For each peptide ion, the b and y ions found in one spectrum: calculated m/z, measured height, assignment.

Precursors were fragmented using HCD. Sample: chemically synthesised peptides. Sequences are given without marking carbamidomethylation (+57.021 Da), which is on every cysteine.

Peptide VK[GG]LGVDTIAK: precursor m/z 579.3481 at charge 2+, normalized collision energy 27
m/z:147.113 | int:8 | label:y1
m/z:218.150 | int:9 | label:y2
m/z:331.234 | int:3 | label:y3
m/z:342.214 | int:22 | label:b2
m/z:414.235 | int:2 | label:b7²⁺
m/z:432.282 | int:6 | label:y4
m/z:455.298 | int:12 | label:b3
m/z:470.777 | int:1 | label:b8²⁺
m/z:512.319 | int:2 | label:b4
m/z:529.814 | int:32 | label:y9²⁺
m/z:547.309 | int:6 | label:y5
m/z:611.388 | int:2 | label:b5
m/z:646.377 | int:3 | label:y6
m/z:703.398 | int:49 | label:y7
m/z:726.414 | int:4 | label:b6
m/z:816.483 | int:100 | label:y8
m/z:827.462 | int:5 | label:b7
m/z:940.546 | int:5 | label:b8
m/z:1011.583 | int:4 | label:b9
m/z:1058.620 | int:4 | label:y9

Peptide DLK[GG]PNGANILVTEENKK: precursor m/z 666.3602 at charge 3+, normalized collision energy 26
m/z:147.113 | int:1 | label:y1
m/z:229.118 | int:3 | label:b2
m/z:424.230 | int:1 | label:y7²⁺
m/z:462.730 | int:1 | label:b8²⁺
m/z:471.256 | int:36 | label:b3
m/z:480.772 | int:2 | label:y8²⁺
m/z:518.293 | int:1 | label:y4
m/z:519.272 | int:2 | label:b9²⁺
m/z:647.336 | int:2 | label:y5
m/z:658.364 | int:1 | label:y12²⁺
m/z:715.386 | int:2 | label:y13²⁺
m/z:748.384 | int:10 | label:y6
m/z:763.912 | int:100 | label:y14²⁺
m/z:810.410 | int:2 | label:b7
m/z:847.452 | int:11 | label:y7
m/z:884.981 | int:9 | label:y15²⁺
m/z:924.453 | int:4 | label:b8
m/z:960.536 | int:8 | label:y8
m/z:1037.537 | int:2 | label:b9
m/z:1187.663 | int:1 | label:y10

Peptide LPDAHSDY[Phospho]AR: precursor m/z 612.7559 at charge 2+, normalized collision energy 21
m/z:175.119 | int:5 | label:y1
m/z:211.144 | int:7 | label:b2
m/z:326.171 | int:12 | label:b3
m/z:397.208 | int:12 | label:b4
m/z:414.655 | int:7 | label:y6²⁺
m/z:450.174 | int:22 | label:y7²⁺
m/z:489.186 | int:13 | label:y3
m/z:507.687 | int:69 | label:y8²⁺
m/z:534.267 | int:22 | label:b5
m/z:556.214 | int:100 | label:y9²⁺
m/z:621.299 | int:5 | label:b6
m/z:691.245 | int:31 | label:y5
m/z:736.326 | int:11 | label:b7
m/z:828.304 | int:19 | label:y6
m/z:899.341 | int:10 | label:y7
m/z:1014.368 | int:14 | label:y8
m/z:1050.393 | int:2 | label:b9

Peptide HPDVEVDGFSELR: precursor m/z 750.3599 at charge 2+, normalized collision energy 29
m/z:175.119 | int:20 | label:y1
m/z:235.119 | int:100 | label:b2
m/z:288.203 | int:35 | label:y2
m/z:350.146 | int:6 | label:b3
m/z:504.278 | int:6 | label:y4
m/z:578.257 | int:5 | label:b5
m/z:651.346 | int:4 | label:y5
m/z:681.830 | int:50 | label:y12²⁺
m/z:708.367 | int:83 | label:y6
m/z:792.352 | int:5 | label:b7
m/z:823.394 | int:39 | label:y7
m/z:922.463 | int:39 | label:y8
m/z:1051.505 | int:42 | label:y9
m/z:1150.574 | int:67 | label:y10
m/z:1265.601 | int:91 | label:y11
m/z:1362.654 | int:83 | label:y12

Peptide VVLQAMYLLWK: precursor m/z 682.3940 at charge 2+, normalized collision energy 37
m/z:147.113 | int:18 | label:y1
m/z:199.144 | int:100 | label:b2
m/z:312.228 | int:8 | label:b3
m/z:333.192 | int:67 | label:y2
m/z:440.287 | int:2 | label:b4
m/z:446.276 | int:34 | label:y3
m/z:511.324 | int:2 | label:b5
m/z:559.360 | int:23 | label:y4
m/z:722.424 | int:18 | label:y5
m/z:853.464 | int:16 | label:y6
m/z:924.501 | int:36 | label:y7
m/z:1052.560 | int:11 | label:y8
m/z:1165.644 | int:9 | label:y9

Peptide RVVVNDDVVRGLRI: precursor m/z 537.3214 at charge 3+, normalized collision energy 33
m/z:132.102 | int:4 | label:y1
m/z:256.177 | int:2 | label:b2
m/z:284.682 | int:1 | label:b5²⁺
m/z:288.203 | int:2 | label:y2
m/z:307.708 | int:1 | label:y5²⁺
m/z:342.195 | int:2 | label:b6²⁺
m/z:355.245 | int:9 | label:b3
m/z:357.243 | int:2 | label:y6²⁺
m/z:399.709 | int:3 | label:b7²⁺
m/z:406.777 | int:100 | label:y7²⁺
m/z:454.314 | int:8 | label:b4
m/z:458.309 | int:11 | label:y4
m/z:464.290 | int:72 | label:y8²⁺
m/z:521.804 | int:2 | label:y9²⁺
m/z:568.357 | int:5 | label:b5
m/z:576.828 | int:5 | label:b10²⁺
m/z:578.825 | int:2 | label:y10²⁺
m/z:605.339 | int:1 | label:b11²⁺
m/z:628.359 | int:4 | label:y11²⁺
m/z:661.881 | int:6 | label:b12²⁺
m/z:677.894 | int:9 | label:y12²⁺
m/z:683.383 | int:26 | label:b6
m/z:727.428 | int:11 | label:y13²⁺
m/z:798.410 | int:36 | label:b7
m/z:897.479 | int:5 | label:b8

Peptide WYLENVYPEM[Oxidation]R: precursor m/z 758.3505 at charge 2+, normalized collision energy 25
m/z:175.119 | int:2 | label:y1
m/z:322.154 | int:70 | label:y2
m/z:350.150 | int:53 | label:b2
m/z:451.197 | int:2 | label:y3
m/z:463.234 | int:15 | label:b3
m/z:548.250 | int:93 | label:y4
m/z:583.779 | int:7 | label:y9²⁺
m/z:592.277 | int:10 | label:b4
m/z:665.311 | int:2 | label:y10²⁺
m/z:706.320 | int:6 | label:b5
m/z:711.313 | int:100 | label:y5
m/z:805.388 | int:19 | label:b6
m/z:810.381 | int:27 | label:y6
m/z:924.424 | int:44 | label:y7
m/z:968.451 | int:8 | label:b7
m/z:1053.467 | int:48 | label:y8
m/z:1166.551 | int:68 | label:y9
m/z:1329.614 | int:11 | label:y10

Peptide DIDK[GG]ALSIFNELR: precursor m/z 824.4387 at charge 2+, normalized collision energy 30
m/z:175.119 | int:8 | label:y1
m/z:229.118 | int:7 | label:b2
m/z:288.203 | int:11 | label:y2
m/z:344.145 | int:4 | label:b3
m/z:417.246 | int:6 | label:y3
m/z:531.289 | int:13 | label:y4
m/z:586.283 | int:13 | label:b4
m/z:652.870 | int:17 | label:y10²⁺
m/z:657.320 | int:18 | label:b5
m/z:678.357 | int:47 | label:y5
m/z:710.383 | int:21 | label:y11²⁺
m/z:766.925 | int:2 | label:y12²⁺
m/z:770.404 | int:16 | label:b6
m/z:791.441 | int:29 | label:y6
m/z:857.436 | int:5 | label:b7
m/z:878.473 | int:100 | label:y7
m/z:970.520 | int:3 | label:b8
m/z:991.557 | int:81 | label:y8
m/z:1062.594 | int:81 | label:y9
m/z:1117.589 | int:1 | label:b9
m/z:1304.732 | int:5 | label:y10
m/z:1419.759 | int:7 | label:y11

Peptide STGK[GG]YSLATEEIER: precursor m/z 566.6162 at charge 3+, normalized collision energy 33
m/z:175.119 | int:23 | label:y1
m/z:189.087 | int:19 | label:b2
m/z:304.162 | int:16 | label:y2
m/z:369.674 | int:2 | label:b6²⁺
m/z:388.693 | int:5 | label:y6²⁺
m/z:417.246 | int:28 | label:y3
m/z:426.217 | int:2 | label:b7²⁺
m/z:488.246 | int:6 | label:b4
m/z:512.259 | int:2 | label:b9²⁺
m/z:546.288 | int:64 | label:y4
m/z:651.310 | int:8 | label:b5
m/z:675.331 | int:72 | label:y5
m/z:738.342 | int:10 | label:b6
m/z:776.378 | int:100 | label:y6
m/z:847.416 | int:61 | label:y7
m/z:851.426 | int:12 | label:b7
m/z:922.463 | int:7 | label:b8
m/z:960.500 | int:10 | label:y8
m/z:1047.532 | int:12 | label:y9
m/z:1210.595 | int:15 | label:y10

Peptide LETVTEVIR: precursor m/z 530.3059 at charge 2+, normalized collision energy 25
m/z:175.119 | int:6 | label:y1
m/z:243.134 | int:100 | label:b2
m/z:288.203 | int:5 | label:y2
m/z:309.184 | int:1 | label:y5²⁺
m/z:344.182 | int:22 | label:b3
m/z:387.271 | int:8 | label:y3
m/z:409.243 | int:7 | label:y7²⁺
m/z:443.250 | int:3 | label:b4
m/z:473.764 | int:2 | label:y8²⁺
m/z:516.314 | int:13 | label:y4
m/z:544.298 | int:1 | label:b5
m/z:617.362 | int:55 | label:y5
m/z:716.430 | int:20 | label:y6
m/z:817.478 | int:93 | label:y7
m/z:946.520 | int:9 | label:y8

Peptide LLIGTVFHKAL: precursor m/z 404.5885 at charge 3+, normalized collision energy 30
m/z:132.102 | int:29 | label:y1
m/z:203.139 | int:20 | label:y2
m/z:227.175 | int:95 | label:b2
m/z:234.650 | int:5 | label:y4²⁺
m/z:308.184 | int:16 | label:y5²⁺
m/z:331.234 | int:68 | label:y3
m/z:357.719 | int:25 | label:y6²⁺
m/z:408.242 | int:22 | label:y7²⁺
m/z:436.753 | int:84 | label:y8²⁺
m/z:468.293 | int:72 | label:y4
m/z:493.295 | int:46 | label:y9²⁺
m/z:549.837 | int:6 | label:y10²⁺
m/z:615.361 | int:78 | label:y5
m/z:714.430 | int:27 | label:y6
m/z:815.477 | int:16 | label:y7
m/z:872.499 | int:100 | label:y8
m/z:985.583 | int:7 | label:y9

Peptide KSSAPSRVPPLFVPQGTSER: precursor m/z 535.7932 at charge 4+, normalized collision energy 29
m/z:175.119 | int:4 | label:y1
m/z:374.203 | int:1 | label:b4
m/z:387.691 | int:81 | label:y7²⁺
m/z:391.194 | int:2 | label:y3
m/z:407.233 | int:3 | label:b8²⁺
m/z:437.225 | int:3 | label:y8²⁺
m/z:455.759 | int:5 | label:b9²⁺
m/z:456.266 | int:2 | label:b13³⁺
m/z:492.241 | int:2 | label:y4
m/z:504.285 | int:4 | label:b10²⁺
m/z:549.263 | int:25 | label:y5
m/z:560.827 | int:48 | label:b11²⁺
m/z:634.362 | int:100 | label:b12²⁺
m/z:677.321 | int:12 | label:y6
m/z:683.896 | int:29 | label:b13²⁺
m/z:774.374 | int:60 | label:y7
m/z:813.458 | int:2 | label:b8
m/z:1120.647 | int:3 | label:b11
m/z:1267.716 | int:3 | label:b12